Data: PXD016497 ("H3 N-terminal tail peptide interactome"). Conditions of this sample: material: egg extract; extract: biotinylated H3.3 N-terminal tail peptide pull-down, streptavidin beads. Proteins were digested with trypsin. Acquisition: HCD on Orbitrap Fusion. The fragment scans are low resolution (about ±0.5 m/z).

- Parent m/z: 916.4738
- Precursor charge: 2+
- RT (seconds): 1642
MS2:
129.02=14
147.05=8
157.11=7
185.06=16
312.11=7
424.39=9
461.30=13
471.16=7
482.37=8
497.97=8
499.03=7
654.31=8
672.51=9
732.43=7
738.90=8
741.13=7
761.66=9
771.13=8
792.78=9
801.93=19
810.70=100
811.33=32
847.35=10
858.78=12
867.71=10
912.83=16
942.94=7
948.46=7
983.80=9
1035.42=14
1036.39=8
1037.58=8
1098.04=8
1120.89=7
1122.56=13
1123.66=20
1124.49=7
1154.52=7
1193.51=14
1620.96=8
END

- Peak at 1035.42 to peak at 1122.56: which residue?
  Observed difference: 87.14. Matching residue: serine (S). Residue mass: 87.03.

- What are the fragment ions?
  m/z 147.05: y1
m/z 461.30: y5
m/z 732.43: y8
m/z 847.35: y9
m/z 948.46: y10
m/z 1035.42: y11
m/z 1122.56: y12
m/z 1193.51: y13
m/z 761.66: y17^2
m/z 810.70: y18^2
m/z 129.02: y1-H2O
m/z 185.06: a2
m/z 1036.39: y11 M+1

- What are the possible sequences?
  VLPSGGQASSTDTAVATAAK (99%)

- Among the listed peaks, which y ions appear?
  y1, y5, y8, y9, y10, y11, y12, y13, y17 and y18.

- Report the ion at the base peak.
  m/z 810.70 is due to y18^2, that is, the last 18 residues (PSGGQASSTDTAVATAAK), charge 2+.

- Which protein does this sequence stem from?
  NADH dehydrogenase [ubiquinone] 1 alpha subcomplex subunit 7 (ndufa7.L, A0A974DYD5), residues 75 to 94.